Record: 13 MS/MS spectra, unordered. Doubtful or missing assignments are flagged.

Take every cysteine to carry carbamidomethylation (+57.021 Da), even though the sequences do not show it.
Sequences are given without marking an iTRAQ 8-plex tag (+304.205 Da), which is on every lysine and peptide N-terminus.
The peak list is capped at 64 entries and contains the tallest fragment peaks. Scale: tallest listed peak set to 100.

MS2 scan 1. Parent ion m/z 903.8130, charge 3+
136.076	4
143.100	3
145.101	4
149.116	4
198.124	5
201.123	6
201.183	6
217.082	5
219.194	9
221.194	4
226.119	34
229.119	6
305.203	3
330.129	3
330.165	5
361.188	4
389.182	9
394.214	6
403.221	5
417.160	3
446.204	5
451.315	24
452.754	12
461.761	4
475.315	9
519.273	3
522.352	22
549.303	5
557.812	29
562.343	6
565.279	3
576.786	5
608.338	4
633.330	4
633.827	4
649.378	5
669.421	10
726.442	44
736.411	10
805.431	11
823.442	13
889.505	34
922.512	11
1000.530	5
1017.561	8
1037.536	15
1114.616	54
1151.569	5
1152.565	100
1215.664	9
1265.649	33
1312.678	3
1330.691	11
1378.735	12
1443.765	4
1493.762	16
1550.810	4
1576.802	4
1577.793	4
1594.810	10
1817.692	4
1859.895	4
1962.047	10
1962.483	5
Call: GLSSSSVDDILDTPQYGFAK at M+1
How sure: very high, 99%
Share of listed intensity explained: 84%
Bonds covered: 18 of 19
Fragment annotation: immonium Y 136.076 | PQ-CO internal 198.124 | LS internal 201.123 | DT internal 217.082 | PQ internal 226.119 | DI internal 229.119 | VDD internal 330.129 | LDT internal 330.165 | PQY internal 389.182 | SVDD internal 417.160 | PQYG internal 446.204 | y1+ 451.315 | b2+ 475.315 | y2+ 522.352 | y7-NH3++ 549.303 | y7++ 557.812 | b3+ 562.343 | y8++ 608.338 | b4+ 649.378 | y3+ 669.421 | y4+ 726.442 | b5+ 736.411 | b6-H2O+ 805.431 | b6+ 823.442 | y5+ 889.505 | b7+ 922.512 | y6-NH3+ 1000.530 | y6+ 1017.561 | b8+ 1037.536 | y7+ 1114.616 | b9+ 1152.565 | y8+ 1215.664 | b10+ 1265.649 | y9-H2O+ 1312.678 | y9+ 1330.691 | b11+ 1378.735 | y10+ 1443.765 | b12+ 1493.762 | b13-H2O+ 1576.802 | b13-H2O+ 13C 1577.793 | b13+ 1594.810

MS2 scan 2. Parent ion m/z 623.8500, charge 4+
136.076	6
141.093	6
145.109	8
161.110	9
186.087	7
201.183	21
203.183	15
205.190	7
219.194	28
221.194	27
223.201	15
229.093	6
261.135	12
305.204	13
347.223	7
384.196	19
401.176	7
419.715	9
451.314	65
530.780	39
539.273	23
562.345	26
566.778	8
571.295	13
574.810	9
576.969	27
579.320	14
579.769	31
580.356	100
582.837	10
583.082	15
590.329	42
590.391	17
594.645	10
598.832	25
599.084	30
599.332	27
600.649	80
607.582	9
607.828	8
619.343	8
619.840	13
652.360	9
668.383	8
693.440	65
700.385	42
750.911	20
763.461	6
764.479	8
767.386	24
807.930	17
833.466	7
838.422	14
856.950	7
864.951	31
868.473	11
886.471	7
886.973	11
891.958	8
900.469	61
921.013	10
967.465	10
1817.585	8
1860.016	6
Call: SM(+15.99)LDAEKTNNALEK
How sure: very high, 99%
Share of listed intensity explained: 46%
Bonds covered: 12 of 13
Fragment annotation: NA internal 186.087 | NN internal 229.093 | y3++ 347.223 | TNNA internal 401.176 | y1+ 451.314 | b2+ 539.273 | y2-H2O+ 562.345 | y2+ 580.356 | precursor-H2O++++ 619.343 | b3+ 652.360 | y3+ 693.440 | b7++ 700.385 | b8++ 750.911 | y8++ 763.461 | y4+ 764.479 | b4+ 767.386 | b9++ 807.930 | b5+ 838.422 | b10++ 864.951 | b11-NH3++ 891.958 | b11++ 900.469 | y11++ 921.013 | b6+ 967.465

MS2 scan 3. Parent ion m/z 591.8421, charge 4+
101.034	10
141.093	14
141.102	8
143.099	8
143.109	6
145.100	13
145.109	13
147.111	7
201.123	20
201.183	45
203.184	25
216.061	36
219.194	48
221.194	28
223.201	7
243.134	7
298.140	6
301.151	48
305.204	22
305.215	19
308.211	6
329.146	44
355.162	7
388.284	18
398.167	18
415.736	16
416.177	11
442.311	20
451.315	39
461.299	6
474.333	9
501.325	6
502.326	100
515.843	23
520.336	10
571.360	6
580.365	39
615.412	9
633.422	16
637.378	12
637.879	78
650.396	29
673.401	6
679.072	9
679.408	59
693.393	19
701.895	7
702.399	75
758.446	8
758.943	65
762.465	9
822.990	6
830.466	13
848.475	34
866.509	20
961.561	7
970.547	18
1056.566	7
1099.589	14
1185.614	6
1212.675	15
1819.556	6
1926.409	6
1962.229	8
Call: no confident match

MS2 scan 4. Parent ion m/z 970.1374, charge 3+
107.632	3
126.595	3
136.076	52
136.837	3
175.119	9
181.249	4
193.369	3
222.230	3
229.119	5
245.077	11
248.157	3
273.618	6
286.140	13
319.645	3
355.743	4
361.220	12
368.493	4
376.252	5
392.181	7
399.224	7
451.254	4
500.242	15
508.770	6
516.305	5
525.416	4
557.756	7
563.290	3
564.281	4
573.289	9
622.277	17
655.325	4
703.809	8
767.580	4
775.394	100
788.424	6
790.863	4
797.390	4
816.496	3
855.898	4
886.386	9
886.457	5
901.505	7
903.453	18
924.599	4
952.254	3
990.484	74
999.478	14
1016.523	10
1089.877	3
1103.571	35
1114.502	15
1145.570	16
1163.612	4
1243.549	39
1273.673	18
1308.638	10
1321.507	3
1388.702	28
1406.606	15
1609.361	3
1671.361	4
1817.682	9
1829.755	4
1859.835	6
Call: unknown

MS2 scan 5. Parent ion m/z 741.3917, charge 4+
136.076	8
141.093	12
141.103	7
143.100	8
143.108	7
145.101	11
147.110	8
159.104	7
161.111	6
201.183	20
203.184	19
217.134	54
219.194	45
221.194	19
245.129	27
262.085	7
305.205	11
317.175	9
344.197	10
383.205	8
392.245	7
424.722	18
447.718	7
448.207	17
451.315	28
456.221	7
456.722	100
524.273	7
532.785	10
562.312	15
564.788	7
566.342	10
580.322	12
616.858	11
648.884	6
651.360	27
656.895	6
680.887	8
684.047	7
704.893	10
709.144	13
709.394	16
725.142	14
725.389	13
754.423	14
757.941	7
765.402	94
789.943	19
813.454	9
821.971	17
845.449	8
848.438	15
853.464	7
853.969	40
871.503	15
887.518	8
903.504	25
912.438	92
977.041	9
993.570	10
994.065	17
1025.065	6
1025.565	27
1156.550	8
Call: SSTANM(+15.99)PFVQAFQSM(+15.99)KDK at M+1
How sure: very high, 99%
Share of listed intensity explained: 60%
Bonds covered: 14 of 17
Fragment annotation: PF-CO internal 217.134 | PF internal 245.129 | NM(+15.99) internal 262.085 | PFV internal 344.197 | b1+ 392.245 | y1+ 451.315 | b3-H2O+ 562.312 | y2+ 566.342 | b3+ 580.322 | y5++ 616.858 | y6-CH4SO++ 648.884 | b4+ 651.360 | y6++ 680.887 | y12+++ 684.047 | precursor-CH4SO++++ 725.142 | precursor-CH4SO++++ 13C 725.389 | y7++ 754.423 | y8-CH4SO++ 757.941 | b5+ 765.402 | y8++ 789.943 | y9-CH4SO++ 821.971 | y9-NH3++ 845.449 | b6-CH4SO+ 848.438 | y9++ 853.969 | y10-CH4SO++ 871.503 | y10++ 903.504 | b6+ 912.438 | y11++ 977.041 | y12-CH4SO++ 993.570 | y12-CH4SO++ 13C 994.065 | y12++ 1025.565 | b8+ 1156.550

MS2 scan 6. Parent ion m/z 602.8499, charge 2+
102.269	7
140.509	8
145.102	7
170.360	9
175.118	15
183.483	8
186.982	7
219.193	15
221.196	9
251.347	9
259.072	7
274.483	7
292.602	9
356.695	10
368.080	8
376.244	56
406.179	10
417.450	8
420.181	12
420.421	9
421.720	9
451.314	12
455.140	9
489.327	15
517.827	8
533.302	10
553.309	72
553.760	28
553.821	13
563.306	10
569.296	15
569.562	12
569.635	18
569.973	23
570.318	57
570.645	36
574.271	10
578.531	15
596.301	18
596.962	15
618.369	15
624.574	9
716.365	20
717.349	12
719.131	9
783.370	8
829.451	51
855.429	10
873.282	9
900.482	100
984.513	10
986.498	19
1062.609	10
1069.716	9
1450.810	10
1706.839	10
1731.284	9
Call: no confident match

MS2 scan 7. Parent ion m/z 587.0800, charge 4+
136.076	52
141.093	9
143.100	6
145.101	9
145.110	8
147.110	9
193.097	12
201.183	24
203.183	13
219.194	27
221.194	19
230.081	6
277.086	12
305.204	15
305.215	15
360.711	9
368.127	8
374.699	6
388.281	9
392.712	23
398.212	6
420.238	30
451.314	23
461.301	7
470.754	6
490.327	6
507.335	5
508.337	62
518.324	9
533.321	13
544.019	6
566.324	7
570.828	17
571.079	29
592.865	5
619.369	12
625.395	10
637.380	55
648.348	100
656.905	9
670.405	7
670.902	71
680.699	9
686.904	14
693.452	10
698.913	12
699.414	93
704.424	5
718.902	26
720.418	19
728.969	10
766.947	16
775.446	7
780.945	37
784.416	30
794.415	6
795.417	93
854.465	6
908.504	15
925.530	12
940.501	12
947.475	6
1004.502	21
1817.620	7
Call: DIDFLKGYM(+15.99)EGK at M+1
How sure: very high, 99%
Share of listed intensity explained: 74%
Bonds covered: 11 of 11
Fragment annotation: immonium Y 136.076 | M(+15.99)E internal 277.086 | cleaved tag 305.215 | y4-CH4SO++ 360.711 | GYM(+15.99) internal 368.127 | y4++ 392.712 | b1+ 420.238 | y1+ 451.314 | y2-H2O+ 490.327 | y2+ 508.337 | b2+ 533.321 | y9+++ 566.324 | precursor-CH4SO++++ 570.828 | precursor-CH4SO++++ 13C 571.079 | y3-H2O+ 619.369 | y3+ 637.380 | b3+ 648.348 | b6++ 670.902 | y7-CH4SO++ 686.904 | FLK internal 693.452 | b7++ 699.414 | y7++ 718.902 | y4-CH4SO+ 720.418 | y8++ 775.446 | b8++ 780.945 | y4+ 784.416 | b4+ 795.417 | b9++ 854.465 | b5+ 908.504 | y6-CH4SO+ 940.501 | y5+ 947.475 | y6+ 1004.502

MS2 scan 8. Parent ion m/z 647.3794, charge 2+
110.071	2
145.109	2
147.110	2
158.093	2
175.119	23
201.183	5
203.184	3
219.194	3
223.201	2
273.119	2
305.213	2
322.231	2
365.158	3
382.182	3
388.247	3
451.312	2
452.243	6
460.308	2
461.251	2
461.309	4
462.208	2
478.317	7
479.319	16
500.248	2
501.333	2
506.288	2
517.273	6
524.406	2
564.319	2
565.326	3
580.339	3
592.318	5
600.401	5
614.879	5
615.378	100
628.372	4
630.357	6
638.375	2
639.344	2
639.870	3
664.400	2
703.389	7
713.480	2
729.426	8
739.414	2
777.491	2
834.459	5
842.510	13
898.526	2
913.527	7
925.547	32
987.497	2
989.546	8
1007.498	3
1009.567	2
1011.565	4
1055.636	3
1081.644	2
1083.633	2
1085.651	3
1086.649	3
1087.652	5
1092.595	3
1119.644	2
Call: M(+15.99)LVIGGLDR
How sure: very high, 99%
Share of listed intensity explained: 51%
Bonds covered: 5 of 8
Fragment annotation: y1-NH3+ 158.093 | y1+ 175.119 | y2-NH3+ 273.119 | cleaved tag 305.213 | b1+ 452.243 | y5-NH3+ 500.248 | b2-CH4SO+ 501.333 | y5+ 517.273 | b2+ 565.326 | b3-CH4SO+ 600.401 | precursor-CH4SO++ 615.378 | y6+ 630.357 | precursor-H2O++ 638.375 | b3+ 664.400 | b4-CH4SO+ 713.480 | y7+ 729.426 | b4+ 777.491 | y8+ 842.510 | b8-CH4SO+ 1055.636 | b8+ 1119.644

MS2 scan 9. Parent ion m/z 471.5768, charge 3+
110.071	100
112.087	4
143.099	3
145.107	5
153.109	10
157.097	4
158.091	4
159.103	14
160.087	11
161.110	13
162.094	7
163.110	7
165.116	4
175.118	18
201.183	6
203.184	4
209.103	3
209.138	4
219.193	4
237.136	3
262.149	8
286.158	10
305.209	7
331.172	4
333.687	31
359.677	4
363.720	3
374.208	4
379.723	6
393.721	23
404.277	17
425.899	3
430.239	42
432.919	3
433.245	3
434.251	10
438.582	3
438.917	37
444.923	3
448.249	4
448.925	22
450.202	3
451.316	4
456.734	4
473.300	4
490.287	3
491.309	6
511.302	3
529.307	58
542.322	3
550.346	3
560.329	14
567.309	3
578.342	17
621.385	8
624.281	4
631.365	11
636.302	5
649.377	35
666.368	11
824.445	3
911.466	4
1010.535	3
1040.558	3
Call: no reliable match

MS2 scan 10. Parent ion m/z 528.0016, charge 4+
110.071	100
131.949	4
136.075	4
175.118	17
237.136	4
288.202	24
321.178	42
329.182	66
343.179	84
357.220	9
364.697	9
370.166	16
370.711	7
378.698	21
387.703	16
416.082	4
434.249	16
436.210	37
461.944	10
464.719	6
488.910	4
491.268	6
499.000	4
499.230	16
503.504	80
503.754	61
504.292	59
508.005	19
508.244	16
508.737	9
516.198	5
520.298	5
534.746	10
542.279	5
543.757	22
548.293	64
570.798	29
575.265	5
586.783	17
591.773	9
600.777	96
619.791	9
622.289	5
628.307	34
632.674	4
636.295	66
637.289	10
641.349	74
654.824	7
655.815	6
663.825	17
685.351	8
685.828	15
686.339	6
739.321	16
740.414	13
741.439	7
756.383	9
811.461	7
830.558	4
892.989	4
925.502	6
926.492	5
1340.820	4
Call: no reliable match

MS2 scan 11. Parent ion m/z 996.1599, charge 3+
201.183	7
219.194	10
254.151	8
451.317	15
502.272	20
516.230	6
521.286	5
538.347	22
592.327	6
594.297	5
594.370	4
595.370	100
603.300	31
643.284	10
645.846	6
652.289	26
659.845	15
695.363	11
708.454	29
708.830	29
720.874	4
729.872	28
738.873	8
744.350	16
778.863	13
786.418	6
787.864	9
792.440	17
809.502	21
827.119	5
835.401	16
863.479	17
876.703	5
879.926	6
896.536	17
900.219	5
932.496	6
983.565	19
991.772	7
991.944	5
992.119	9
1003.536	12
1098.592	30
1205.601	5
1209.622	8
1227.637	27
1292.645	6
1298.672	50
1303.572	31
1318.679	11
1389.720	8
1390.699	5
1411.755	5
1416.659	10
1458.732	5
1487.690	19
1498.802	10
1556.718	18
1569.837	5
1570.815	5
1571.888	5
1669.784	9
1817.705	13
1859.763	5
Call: not identified

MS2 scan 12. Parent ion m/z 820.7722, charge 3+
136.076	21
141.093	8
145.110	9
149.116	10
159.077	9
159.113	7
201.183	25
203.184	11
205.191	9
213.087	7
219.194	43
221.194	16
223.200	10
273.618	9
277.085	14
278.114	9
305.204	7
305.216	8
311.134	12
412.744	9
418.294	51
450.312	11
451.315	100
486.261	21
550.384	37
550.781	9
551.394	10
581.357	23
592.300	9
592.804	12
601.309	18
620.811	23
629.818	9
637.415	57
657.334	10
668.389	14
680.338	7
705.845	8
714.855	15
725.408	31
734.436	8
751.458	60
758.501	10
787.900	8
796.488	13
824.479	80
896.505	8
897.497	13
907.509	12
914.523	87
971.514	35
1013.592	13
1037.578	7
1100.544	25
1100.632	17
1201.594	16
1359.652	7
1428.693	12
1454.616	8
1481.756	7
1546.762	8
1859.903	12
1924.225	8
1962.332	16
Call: IYSGVM(+15.99)ETGTSVYNSVK at M+1
How sure: very high, 99%
Share of listed intensity explained: 65%
Bonds covered: 15 of 16
Fragment annotation: immonium Y 136.076 | TG internal 159.077 | M(+15.99)E internal 277.085 | YN internal 278.114 | cleaved tag 305.216 | b1+ 418.294 | y1+ 451.315 | y2+ 550.384 | y2+ 13C 551.394 | b2+ 581.357 | y3+ 637.415 | b3+ 668.389 | b4+ 725.408 | y4-NH3+ 734.436 | y4+ 751.458 | a5+ 796.488 | b5+ 824.479 | y5-H2O+ 896.505 | y5-NH3+ 897.497 | b6-CH4SO+ 907.509 | y5+ 914.523 | b6+ 971.514 | y6+ 1013.592 | b7+ 1100.544 | y7+ 1100.632 | b8+ 1201.594 | b10+ 1359.652 | b11-H2O+ 1428.693 | b12-CH4SO+ 1481.756

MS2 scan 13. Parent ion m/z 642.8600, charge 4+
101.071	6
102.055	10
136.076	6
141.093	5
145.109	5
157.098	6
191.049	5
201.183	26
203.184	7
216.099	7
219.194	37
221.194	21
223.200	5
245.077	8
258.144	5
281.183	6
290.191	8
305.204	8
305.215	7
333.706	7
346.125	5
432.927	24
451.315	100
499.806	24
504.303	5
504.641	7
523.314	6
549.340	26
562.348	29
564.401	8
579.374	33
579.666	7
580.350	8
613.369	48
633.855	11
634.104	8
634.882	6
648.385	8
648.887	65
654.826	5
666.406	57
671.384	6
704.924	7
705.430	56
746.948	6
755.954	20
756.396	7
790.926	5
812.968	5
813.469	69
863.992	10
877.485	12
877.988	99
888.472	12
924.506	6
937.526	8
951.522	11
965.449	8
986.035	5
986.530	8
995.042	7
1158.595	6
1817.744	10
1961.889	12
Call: SSSKVQALTDEFSQK at M+1
How sure: very high, 99%
Share of listed intensity explained: 68%
Bonds covered: 10 of 14
Fragment annotation: immonium Q 101.071 | immonium E 102.055 | SQ internal 216.099 | DE internal 245.077 | y2++ 290.191 | cleaved tag 305.215 | y3++ 333.706 | TDE internal 346.125 | y1+ 451.315 | b4++ 499.806 | b5++ 549.340 | y2-NH3+ 562.348 | y2+ 579.374 | b6++ 613.369 | b7++ 648.887 | y3+ 666.406 | b8++ 705.430 | b9-H2O++ 746.948 | b9++ 755.954 | y4+ 813.469 | b11++ 877.988 | y5-H2O+ 924.506 | b12++ 951.522 | b13-H2O++ 986.035 | b13-NH3++ 986.530 | b13++ 995.042 | y7+ 1158.595

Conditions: Taxon: Phaeodactylum tricornutum. Acquisition instrument: LTQ Orbitrap Velos.